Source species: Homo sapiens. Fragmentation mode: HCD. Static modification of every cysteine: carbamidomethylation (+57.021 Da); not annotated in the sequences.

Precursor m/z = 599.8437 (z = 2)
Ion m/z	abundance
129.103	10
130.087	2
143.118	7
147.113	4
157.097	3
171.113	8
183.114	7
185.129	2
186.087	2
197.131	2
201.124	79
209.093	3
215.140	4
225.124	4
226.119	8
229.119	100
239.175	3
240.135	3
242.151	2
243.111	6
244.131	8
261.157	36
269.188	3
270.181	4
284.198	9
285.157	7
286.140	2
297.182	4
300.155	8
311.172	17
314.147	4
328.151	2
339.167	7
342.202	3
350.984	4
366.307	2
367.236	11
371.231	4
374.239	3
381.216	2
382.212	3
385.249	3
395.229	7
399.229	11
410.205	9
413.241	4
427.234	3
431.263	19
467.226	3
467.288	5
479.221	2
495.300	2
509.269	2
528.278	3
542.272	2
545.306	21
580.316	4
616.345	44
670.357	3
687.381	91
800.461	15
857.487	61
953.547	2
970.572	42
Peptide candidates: {"VELGIAANGINK": "99%"}
Precursor error: +0.9 ppm
Intensity explained: 82%
Cleavages seen: 10 of 11
Source protein: Choline transporter-like protein 5 (SLC44A5, Q8NCS7)
Organism: Homo sapiens
Precursor neutral mass: 1197.673 Da
Matched peaks: 129.103: y1-H2O, 130.087: y1-NH3, 143.118: int. LG-CO, 147.113: y1, 171.113: int. LG, 185.129: int. IA, 186.087: int. AN, 201.124: a2, 229.119: b2, 242.151: int. GIA, 243.111: int. ANG, 244.131: y2-NH3, 261.157: y2, 284.198: int. LGI, 285.157: int. NGI, 300.155: int. ELG, 314.147: int. AANG, 342.202: b3, 371.231: a4, 374.239: y3, 381.216: b4-H2O, 399.229: b4, 413.241: int. ELGI, 431.263: y4, 528.278: y5-NH3, 545.306: y5, 616.345: y6, 670.357: y7-NH3, 687.381: y7, 800.461: y8, 857.487: y9, 953.547: y10-NH3, 970.572: y10